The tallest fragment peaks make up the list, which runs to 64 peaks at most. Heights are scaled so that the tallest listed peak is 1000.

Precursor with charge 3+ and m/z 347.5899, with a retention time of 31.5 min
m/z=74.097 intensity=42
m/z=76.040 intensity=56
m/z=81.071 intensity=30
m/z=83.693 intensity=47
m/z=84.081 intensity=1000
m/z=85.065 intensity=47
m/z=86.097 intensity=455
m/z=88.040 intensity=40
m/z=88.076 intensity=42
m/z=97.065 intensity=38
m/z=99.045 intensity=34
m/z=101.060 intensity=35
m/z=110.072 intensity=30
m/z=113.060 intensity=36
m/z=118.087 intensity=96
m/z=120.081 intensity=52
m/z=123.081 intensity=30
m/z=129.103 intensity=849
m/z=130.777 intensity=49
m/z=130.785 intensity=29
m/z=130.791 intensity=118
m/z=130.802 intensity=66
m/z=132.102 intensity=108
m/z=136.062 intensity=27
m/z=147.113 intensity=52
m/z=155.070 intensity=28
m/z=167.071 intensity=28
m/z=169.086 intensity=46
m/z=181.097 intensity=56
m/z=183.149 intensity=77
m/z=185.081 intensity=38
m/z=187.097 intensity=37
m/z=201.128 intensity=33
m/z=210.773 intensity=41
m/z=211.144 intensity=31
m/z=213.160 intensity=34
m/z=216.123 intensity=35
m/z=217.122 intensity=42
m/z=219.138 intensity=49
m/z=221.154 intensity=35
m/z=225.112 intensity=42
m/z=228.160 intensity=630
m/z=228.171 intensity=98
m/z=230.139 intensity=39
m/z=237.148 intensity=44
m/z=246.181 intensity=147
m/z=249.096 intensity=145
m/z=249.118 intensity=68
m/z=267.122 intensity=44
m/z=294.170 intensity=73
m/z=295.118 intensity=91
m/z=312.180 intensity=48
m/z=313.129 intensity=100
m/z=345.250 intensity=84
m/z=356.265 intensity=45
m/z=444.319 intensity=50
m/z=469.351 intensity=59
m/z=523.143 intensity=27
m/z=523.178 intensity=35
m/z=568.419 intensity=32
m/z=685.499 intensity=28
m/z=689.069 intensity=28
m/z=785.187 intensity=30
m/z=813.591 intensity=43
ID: KVKKLVVKV
Certainty: very high, 99%
Modified residues: none
Calculated monoisotopic mass: 1039.7481 Da
Explained intensity: 34%
Cleavages seen: 6 of 8
Taxon: Homo sapiens
Precursor neutral mass: 1039.748 Da
Residues the ladder does not order: K1-V2, K4-L5
Peak labels: immonium K-NH3 = 84.081; immonium L/I = 86.097; y1 = 118.087; b2-NH3 = 211.144; b2 = 228.171; y2 = 246.181; y3 = 345.250; b3 = 356.265; y4 = 444.319; y6 = 685.499; y7 = 813.591

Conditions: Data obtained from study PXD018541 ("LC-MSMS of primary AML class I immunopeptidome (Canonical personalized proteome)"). The sample comes from Homo sapiens. Protease: none. These spectra were measured on Q Exactive HF.